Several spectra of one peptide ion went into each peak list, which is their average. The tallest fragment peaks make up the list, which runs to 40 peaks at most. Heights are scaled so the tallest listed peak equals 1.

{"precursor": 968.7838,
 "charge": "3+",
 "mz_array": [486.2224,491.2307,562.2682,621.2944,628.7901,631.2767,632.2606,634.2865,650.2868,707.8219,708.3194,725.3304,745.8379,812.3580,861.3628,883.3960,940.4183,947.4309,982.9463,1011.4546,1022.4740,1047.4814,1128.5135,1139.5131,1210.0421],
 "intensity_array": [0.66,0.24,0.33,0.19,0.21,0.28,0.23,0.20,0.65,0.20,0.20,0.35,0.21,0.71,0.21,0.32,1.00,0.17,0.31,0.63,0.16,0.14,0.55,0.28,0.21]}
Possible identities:
1. ASQQAYPDPANLYAFQQAGASYAQMGR: firm
Mods: none
Calculated monoisotopic mass: 2903.3297 Da
Intensity explained: 78%
Cleavages seen: 13 of 26
Residues whose order the peaks leave open: A1-A5, P7-D8, P9-A14, Q24-R27
Fragment annotation:
b5 486.2224
y4 491.2307
y5 562.2682
b6-H2O 631.2767
b6-NH3 632.2606
y12²⁺ 634.2865
y13²⁺ 707.8219
y13²⁺+i 708.3194
y6 725.3304
y7 812.3580
b8 861.3628
y8 883.3960
y9 940.4183
y10 1011.4546
y19²⁺ 1022.4740
y21²⁺ 1128.5135
y11 1139.5131
y22²⁺ 1210.0421

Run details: The sample was taken from Zea mays. The fragments were produced by CID.